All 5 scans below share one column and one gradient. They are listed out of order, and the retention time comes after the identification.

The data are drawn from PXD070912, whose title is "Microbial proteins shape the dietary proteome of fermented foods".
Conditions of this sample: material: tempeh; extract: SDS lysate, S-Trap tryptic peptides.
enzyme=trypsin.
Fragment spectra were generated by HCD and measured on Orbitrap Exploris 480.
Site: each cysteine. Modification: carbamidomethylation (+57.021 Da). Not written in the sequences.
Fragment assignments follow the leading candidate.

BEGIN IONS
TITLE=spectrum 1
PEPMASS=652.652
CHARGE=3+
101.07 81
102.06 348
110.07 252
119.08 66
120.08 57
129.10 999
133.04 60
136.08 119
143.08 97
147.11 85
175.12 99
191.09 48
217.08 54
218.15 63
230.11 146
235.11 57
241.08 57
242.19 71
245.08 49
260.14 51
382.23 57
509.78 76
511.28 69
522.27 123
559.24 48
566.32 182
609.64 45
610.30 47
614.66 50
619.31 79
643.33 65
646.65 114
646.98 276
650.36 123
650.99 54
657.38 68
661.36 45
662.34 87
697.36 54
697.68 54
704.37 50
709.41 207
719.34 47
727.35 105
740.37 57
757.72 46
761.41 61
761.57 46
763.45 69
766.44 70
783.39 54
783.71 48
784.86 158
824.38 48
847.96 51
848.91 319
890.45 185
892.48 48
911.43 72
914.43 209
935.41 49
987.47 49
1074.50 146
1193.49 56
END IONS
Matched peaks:
175.12 y1
522.27 y4
650.36 y5
763.45 y6
382.23 y6^2+
892.48 y7
511.28 y8^2+
619.31 y10^2+
727.35 y12^2+
784.86 y13^2+
848.91 y14^2+
914.43 y15^2+
260.14 b2
719.34 b6
935.41 b8
1193.49 b10
610.30 y10-H2O^2+
646.65 precursor-H2O^3+
646.98 precursor-NH3^3+
102.06 imm E
120.08 imm F
Best candidate: KMKDTDSEEELKEAFR
Confidence in the match: firm, 99%
tR = 44.5 min

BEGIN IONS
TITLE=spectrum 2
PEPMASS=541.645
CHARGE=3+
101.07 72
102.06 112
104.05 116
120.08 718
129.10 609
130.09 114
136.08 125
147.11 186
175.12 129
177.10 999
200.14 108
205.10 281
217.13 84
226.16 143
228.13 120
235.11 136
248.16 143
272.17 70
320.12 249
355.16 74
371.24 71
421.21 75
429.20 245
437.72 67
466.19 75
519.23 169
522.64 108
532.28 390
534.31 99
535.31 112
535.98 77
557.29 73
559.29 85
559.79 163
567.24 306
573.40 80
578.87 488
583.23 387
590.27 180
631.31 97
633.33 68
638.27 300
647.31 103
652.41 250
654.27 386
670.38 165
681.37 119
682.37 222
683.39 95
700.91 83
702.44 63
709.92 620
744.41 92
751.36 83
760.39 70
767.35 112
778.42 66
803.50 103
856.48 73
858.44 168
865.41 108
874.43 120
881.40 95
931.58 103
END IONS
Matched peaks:
147.11 y1
248.16 y2
573.40 y5
702.44 y6
803.50 y7
931.58 y8
578.87 y10^2+
652.41 y11^2+
709.92 y12^2+
522.64 y13^3+
205.10 b2
320.12 b3
129.10 y1-H2O
130.09 y1-NH3
700.91 y12-H2O^2+
177.10 a2
102.06 imm E
120.08 imm F
Best candidate: GFDFPKKTEVLLTK
Confidence in the match: firm, 99%
Probable co-eluting peptide: M[Oxidation]EKELINLATMCR (3+), giving y1 175.12, y3 466.19, y4 567.24, y5 638.27, b5 647.31, y6 751.36, b6 760.39, y7 865.41, b7 874.43
tR = 62.3 min

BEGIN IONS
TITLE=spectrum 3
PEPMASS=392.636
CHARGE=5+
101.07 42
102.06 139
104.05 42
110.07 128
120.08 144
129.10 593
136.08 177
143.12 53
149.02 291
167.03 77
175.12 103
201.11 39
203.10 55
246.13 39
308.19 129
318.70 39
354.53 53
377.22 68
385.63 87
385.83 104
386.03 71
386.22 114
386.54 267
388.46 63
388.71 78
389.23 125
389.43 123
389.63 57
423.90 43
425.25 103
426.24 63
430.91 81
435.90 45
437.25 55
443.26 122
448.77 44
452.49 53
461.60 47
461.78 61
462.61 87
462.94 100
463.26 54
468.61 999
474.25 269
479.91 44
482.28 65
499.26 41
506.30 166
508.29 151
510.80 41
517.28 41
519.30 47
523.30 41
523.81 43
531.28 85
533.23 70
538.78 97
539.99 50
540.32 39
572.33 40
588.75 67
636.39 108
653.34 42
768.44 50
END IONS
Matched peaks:
175.12 y1
437.25 y3
508.29 y4
636.39 y5
318.70 y5^2+
461.78 y8^2+
308.19 y8^3+
430.91 y11^3+
468.61 y12^3+
506.30 y13^3+
539.99 y14^3+
443.26 b4
519.30 b9^2+
425.25 b4-H2O
426.24 b4-NH3
510.80 b9-NH3^2+
389.23 precursor-NH3^5+
482.28 IRPD internal
136.08 imm Y
Best candidate: KVNTLIRPDGTKKAYVR
Confidence in the match: firm, 99%
tR = 38.1 min

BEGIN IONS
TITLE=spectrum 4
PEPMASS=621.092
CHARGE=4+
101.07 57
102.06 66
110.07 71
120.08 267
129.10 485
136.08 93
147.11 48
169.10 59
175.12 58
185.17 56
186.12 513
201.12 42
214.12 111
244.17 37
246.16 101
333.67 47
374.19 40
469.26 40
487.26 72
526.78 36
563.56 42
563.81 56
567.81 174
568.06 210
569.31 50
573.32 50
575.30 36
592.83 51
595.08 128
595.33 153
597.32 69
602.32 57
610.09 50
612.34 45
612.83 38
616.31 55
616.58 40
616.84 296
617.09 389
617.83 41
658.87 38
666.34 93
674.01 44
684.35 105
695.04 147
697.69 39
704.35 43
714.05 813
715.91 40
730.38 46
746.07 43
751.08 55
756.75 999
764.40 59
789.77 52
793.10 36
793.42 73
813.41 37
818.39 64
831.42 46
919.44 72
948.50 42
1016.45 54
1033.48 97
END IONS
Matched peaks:
175.12 y1
246.16 y2
374.19 y6^2+
602.32 y10^2+
658.87 y11^2+
695.04 y18^3+
714.05 y19^3+
756.75 y20^3+
567.81 y20^4+
789.77 y21^3+
214.12 b2
526.78 b10^2+
746.07 b20^3+
764.40 y13-NH3^2+
186.12 a2
616.84 precursor-NH3^4+
102.06 imm E
568.06 y20^4+ 13C
617.09 precursor-NH3^4+ 13C
Best candidate: NVKGPVREGDILTLLESEREAR
Confidence in the match: firm, 99%
Probable co-eluting peptide: HFLAQSFNTNEDIAEK (3+), giving y1 147.11, b4 469.26, b5 597.32, b6 684.35, y6 704.35, y7 818.39, b7 831.42, y8 919.44, y9 1033.48
tR = 71.3 min

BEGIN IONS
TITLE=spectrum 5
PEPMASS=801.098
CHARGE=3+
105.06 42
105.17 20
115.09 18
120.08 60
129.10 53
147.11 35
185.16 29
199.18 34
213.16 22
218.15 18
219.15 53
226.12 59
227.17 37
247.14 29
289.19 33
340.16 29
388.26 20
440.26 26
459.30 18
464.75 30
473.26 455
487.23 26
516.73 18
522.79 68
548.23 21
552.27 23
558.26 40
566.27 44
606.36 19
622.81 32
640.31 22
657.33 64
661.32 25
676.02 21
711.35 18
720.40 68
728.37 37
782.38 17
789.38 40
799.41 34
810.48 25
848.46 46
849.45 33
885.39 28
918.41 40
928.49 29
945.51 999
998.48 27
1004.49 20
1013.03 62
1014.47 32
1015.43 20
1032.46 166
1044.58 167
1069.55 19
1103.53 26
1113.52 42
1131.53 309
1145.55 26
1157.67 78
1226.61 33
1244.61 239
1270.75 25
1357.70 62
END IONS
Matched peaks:
147.11 y1
218.15 y2
289.19 y3
388.26 y4
606.36 y6
720.40 y7
848.46 y8
945.51 y9
473.26 y9^2+
1044.58 y10
522.79 y10^2+
1157.67 y11
1270.75 y12
247.14 b2
548.23 b5
661.32 b6
789.38 b7
918.41 b8
1032.46 b10
1131.53 b11
1244.61 b12
1357.70 b13
129.10 y1-H2O
928.49 y9-NH3
464.75 y9-NH3^2+
1069.55 y21-NH3^2+
1015.43 b10-NH3
1113.52 b11-H2O
1226.61 b12-H2O
219.15 a2
1103.53 a11
185.16 VL-CO internal
199.18 LI-CO internal
213.16 VL internal
226.12 PQ internal
227.17 LI internal
340.16 PQN internal
487.23 PQNF internal
558.26 PQNFA internal
657.33 PQNFAV internal
120.08 imm F
Best candidate: VFDGELQEGGVLIVPQNFAVAAK
Confidence in the match: firm, 99%
tR = 107.6 min